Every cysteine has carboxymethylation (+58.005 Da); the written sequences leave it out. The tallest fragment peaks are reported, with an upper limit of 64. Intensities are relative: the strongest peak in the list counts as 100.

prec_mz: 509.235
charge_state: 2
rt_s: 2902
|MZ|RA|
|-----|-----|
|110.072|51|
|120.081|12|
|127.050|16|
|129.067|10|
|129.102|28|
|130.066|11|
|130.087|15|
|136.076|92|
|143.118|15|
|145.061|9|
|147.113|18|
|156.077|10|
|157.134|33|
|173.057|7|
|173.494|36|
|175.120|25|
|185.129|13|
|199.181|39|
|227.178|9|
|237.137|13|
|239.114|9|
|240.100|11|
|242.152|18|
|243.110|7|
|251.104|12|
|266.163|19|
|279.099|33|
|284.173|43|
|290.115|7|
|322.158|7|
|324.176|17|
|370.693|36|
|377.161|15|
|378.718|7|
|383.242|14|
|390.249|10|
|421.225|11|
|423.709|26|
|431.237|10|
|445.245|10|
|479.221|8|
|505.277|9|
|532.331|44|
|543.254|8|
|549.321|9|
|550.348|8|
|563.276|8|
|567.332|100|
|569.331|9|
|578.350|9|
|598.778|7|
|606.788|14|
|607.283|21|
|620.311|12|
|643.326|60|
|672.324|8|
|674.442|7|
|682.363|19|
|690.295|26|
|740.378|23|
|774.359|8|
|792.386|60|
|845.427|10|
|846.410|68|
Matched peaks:
110.072 → Imm-H
129.102 → y1-18
130.087 → y1-17
136.076 → Imm-Y
145.061 → a2
147.113 → y1
173.057 → b2
266.163 → y2-18
284.173 → y2
383.242 → y3
421.225 → internal PSVH
549.321 → y5-18
567.332 → y5
682.363 → y6
845.427 → y7
ID: GDYDPSVHK (prob. 99%)
Elemental formula: C44H64N12O16
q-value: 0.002
Species: Homo sapiens
Measured neutral mass: 1016.455 Da
Order not fixed by the main ion series: G1-D2, P5-S6

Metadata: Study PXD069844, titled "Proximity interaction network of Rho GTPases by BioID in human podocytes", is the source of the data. The sample was obtained from Homo sapiens. Recorded for this sample: material: immortalized podocytes, streptavidin pulldown; treatment: BioID bait Rac1; genotype: wild type. Protease: trypsin. Note that the instrument was Orbitrap Fusion.